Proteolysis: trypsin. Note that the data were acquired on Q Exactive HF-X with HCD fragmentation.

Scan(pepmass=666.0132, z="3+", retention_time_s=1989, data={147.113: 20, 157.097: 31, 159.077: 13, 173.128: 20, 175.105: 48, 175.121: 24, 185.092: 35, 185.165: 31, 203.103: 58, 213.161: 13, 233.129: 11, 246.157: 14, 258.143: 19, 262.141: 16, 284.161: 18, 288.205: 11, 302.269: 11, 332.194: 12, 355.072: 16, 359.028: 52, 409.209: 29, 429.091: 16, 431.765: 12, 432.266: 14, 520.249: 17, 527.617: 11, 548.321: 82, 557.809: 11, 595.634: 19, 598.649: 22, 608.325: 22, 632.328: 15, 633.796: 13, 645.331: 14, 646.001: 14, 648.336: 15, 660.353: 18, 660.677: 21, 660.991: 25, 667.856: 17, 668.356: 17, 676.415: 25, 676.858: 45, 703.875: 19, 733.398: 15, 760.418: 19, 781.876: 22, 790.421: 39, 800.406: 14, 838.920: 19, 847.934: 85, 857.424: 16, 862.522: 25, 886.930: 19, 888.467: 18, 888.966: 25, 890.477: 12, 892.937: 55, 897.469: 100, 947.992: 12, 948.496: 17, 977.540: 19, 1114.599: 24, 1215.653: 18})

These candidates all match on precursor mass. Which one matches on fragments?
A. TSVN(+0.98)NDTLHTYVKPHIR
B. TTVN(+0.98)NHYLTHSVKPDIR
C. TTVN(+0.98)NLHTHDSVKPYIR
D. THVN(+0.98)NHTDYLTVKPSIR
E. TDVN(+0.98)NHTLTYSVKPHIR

The answer is C.

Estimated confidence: 0.95
Runners-up: TTVNN(+0.98)LHTHDSVKPYIR - 0.05
Fragment assignments under the best match:
a2 175.11
y1 175.12
b2-H2O 185.09
b2 203.10
b3-H2O 284.16
y2 288.21
y7^2 431.77
y4 548.32
y9^2 557.81
y15^3 598.65
y10^2 608.33
y16^3 632.33
y11-H2O^2 667.86
y11-H2O^2 isotope 668.36
y5 676.42
y11^2 676.86
y12^2 733.40
y13^2 790.42
y14-H2O^2 838.92
y14^2 847.93
y7 862.52
y15-H2O^2 888.47
y15-NH3^2 888.97
y15^2 897.47
y16^2 947.99
y16^2 isotope 948.50
y8 977.54
y9 1114.60
y10 1215.65